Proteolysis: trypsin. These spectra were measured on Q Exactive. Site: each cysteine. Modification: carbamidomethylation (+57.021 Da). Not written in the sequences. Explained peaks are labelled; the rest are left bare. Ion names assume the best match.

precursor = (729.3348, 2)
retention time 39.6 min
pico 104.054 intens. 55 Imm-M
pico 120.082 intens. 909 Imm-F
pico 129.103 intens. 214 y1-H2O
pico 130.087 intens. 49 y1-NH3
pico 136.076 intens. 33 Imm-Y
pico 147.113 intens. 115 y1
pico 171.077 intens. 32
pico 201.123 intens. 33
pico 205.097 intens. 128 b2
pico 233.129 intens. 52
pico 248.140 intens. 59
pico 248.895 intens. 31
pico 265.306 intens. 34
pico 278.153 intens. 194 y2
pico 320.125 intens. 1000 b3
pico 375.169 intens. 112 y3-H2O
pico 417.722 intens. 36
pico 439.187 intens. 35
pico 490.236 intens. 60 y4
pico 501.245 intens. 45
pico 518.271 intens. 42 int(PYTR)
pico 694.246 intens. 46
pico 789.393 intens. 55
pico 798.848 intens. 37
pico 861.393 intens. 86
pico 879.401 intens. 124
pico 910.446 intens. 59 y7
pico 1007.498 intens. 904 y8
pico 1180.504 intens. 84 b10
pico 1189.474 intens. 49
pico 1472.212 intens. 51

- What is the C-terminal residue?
  K, that is, lysine.

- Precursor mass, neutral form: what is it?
  1456.655 Da, from (m/z − 1.00728) × 2.

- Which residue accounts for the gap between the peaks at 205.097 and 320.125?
  For a gap of 115.028, the match is aspartate (D), with residue mass 115.027.

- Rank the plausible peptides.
  FGDMPYTRPDMK
Conf.: 99%
Alternative assignments: none close

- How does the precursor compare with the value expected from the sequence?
  By calculation the m/z is 729.3312, which means an error of +4.9 ppm.

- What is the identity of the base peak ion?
  The signal at m/z 320.125 is annotated b3: the first 3 residues (FGD), charge 1+.

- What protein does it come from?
  M3 family oligoendopeptidase (FUT82_00080, A0AAF1DB94, Treponema phagedenis), residues 15 to 26 (other genes whose proteins hold it: 1).